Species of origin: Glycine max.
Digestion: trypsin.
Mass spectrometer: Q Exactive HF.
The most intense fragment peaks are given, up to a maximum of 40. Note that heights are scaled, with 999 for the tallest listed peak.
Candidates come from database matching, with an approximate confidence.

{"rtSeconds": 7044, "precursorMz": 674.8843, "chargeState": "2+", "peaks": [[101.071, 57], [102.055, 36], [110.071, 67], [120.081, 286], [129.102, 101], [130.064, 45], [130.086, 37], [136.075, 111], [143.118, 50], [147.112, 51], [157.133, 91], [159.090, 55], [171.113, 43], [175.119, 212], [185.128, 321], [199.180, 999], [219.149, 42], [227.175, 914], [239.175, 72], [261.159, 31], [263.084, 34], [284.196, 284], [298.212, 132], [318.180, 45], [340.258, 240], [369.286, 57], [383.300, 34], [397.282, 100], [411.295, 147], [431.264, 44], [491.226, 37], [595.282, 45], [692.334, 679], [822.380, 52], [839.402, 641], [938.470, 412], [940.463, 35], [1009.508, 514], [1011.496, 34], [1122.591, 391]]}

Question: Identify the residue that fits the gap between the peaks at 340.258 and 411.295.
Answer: gap=71.037; residue=alanine (A); residue mass=71.037

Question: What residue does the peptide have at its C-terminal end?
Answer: Arginine, R.

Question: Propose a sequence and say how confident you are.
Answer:
1) LIIAVFPSFGER (99%)

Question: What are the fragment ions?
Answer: 175.12 y1, 595.28 y5, 692.33 y6, 839.40 y7, 938.47 y8, 1009.51 y9, 1122.59 y10, 227.18 b2, 340.26 b3, 411.30 b4, 491.23 y4-NH3, 822.38 y7-NH3, 199.18 a2, 383.30 a4, 143.12 int(AV-CO), 157.13 int(IA-CO), 171.11 int(AV), 185.13 int(IA), 284.20 int(IAV), 298.21 int(IIA), 318.18 int(AVF), 397.28 int(IIAV), 431.26 int(IAVF), 102.06 imm(E), 120.08 imm(F)

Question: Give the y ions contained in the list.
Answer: y1, y5, y6, y7, y8, y9 and y10.

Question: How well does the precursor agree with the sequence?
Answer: Error in ppm: -0.8 (calculated m/z 674.8848).

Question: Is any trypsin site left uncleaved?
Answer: It has none.

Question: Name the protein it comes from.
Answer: Cysteine synthase (OAS-TL1, C6TMX6), residues 293 to 304.